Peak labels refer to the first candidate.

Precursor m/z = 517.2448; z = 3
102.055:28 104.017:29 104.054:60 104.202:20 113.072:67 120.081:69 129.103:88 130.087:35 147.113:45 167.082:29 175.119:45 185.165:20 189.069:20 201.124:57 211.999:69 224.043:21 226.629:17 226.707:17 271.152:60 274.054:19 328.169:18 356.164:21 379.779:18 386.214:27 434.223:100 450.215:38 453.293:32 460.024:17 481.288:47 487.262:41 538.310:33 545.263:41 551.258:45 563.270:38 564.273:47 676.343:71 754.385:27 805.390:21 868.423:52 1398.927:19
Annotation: y1+ = 175.119, y4+ = 450.215, y5+ = 551.258, b2+ = 271.152, b4+ = 481.288, b5+ = 538.310, b7+ = 754.385, b8+ = 868.423, y4-CH4SO+ = 386.214, y5-CH4SO+ = 487.262, a4+ = 453.293, immonium E = 102.055, immonium M = 104.054
Putative peptide: RNPIGSENMTGM(+15.99)AR
Chance of being right: 95%
Formula: C60H104N22O22S2; Monoisotopic mass: 1548.7137 Da; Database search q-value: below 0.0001; Taxon: Bacillus subtilis; Order not shown by the fragments: R1-N2, P3-I4, S6-E7, G11-A13

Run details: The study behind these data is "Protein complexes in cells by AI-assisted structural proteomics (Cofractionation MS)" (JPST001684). The sample was sourced from Bacillus subtilis subsp. subtilis str. 168. Experimental condition: strain: 168. Protease used: trypsin. Instrument: Q Exactive.